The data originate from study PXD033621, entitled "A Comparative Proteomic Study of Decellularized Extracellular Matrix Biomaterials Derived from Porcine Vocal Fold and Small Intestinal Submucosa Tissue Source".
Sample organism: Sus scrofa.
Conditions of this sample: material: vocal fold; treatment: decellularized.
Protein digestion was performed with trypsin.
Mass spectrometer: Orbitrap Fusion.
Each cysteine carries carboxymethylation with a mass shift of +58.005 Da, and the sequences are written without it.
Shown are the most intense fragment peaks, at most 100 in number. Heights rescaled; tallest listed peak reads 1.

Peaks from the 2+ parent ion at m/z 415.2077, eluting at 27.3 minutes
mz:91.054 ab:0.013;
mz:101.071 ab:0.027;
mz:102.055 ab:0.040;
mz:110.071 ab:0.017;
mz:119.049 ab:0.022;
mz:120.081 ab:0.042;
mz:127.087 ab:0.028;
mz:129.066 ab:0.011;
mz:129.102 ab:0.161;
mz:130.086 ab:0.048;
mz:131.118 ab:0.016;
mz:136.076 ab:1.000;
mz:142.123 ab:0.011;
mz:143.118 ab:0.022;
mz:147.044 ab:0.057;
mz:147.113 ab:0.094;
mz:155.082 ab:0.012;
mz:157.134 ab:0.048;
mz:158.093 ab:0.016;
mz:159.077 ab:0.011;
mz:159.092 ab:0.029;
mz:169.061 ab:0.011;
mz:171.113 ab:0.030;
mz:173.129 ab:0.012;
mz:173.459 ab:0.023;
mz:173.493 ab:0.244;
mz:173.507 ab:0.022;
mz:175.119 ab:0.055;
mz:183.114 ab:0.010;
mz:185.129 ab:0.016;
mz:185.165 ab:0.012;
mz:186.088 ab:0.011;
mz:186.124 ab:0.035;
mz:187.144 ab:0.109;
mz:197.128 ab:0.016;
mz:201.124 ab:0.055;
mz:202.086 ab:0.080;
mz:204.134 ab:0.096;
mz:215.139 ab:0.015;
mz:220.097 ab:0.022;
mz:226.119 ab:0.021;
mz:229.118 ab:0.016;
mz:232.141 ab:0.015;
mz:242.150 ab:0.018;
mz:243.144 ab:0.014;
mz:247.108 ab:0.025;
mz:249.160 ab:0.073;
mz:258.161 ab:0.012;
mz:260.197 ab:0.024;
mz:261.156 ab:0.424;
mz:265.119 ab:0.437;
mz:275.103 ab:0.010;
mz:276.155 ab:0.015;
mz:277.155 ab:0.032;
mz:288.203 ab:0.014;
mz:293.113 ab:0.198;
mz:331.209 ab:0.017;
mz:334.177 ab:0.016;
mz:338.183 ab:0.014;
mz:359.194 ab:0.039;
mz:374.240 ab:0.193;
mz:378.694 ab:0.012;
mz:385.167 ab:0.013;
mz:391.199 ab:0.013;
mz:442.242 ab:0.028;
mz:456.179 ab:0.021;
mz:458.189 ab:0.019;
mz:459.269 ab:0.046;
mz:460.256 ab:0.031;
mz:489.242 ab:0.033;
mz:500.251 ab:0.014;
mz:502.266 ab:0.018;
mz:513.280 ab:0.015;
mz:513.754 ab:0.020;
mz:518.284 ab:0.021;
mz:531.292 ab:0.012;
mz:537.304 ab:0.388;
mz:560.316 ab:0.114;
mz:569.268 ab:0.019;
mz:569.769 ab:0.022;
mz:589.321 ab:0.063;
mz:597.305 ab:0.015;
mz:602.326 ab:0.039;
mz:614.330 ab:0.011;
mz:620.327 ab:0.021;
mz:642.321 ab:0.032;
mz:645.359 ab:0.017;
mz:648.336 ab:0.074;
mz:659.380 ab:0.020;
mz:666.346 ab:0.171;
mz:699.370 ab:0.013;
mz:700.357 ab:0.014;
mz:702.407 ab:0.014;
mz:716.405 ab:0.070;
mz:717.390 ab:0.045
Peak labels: 147.11 = y1 | 204.13 = y2 | 261.16 = y3 | 374.24 = y4 | 537.30 = y5 | 666.35 = y6 | 293.11 = b2 | 456.18 = b3 | 129.10 = y1-H2O | 130.09 = y1-NH3 | 186.12 = y2-H2O | 243.14 = y3-H2O | 648.34 = y6-H2O | 275.10 = b2-H2O | 265.12 = a2 | 143.12 = internal LG-CO | 171.11 = internal LG | 249.16 = internal YL-CO | 277.16 = internal YL | 334.18 = internal YLG | 391.20 = internal YLGG | 102.06 = imm E | 136.08 = imm Y
Peptide: YEYLGGK [secure, 99%]
Modifications: none; Chemical formula: C39H56N8O12; Precursor error: -1.1 ppm; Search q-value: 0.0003; Observed mass: 828.401 Da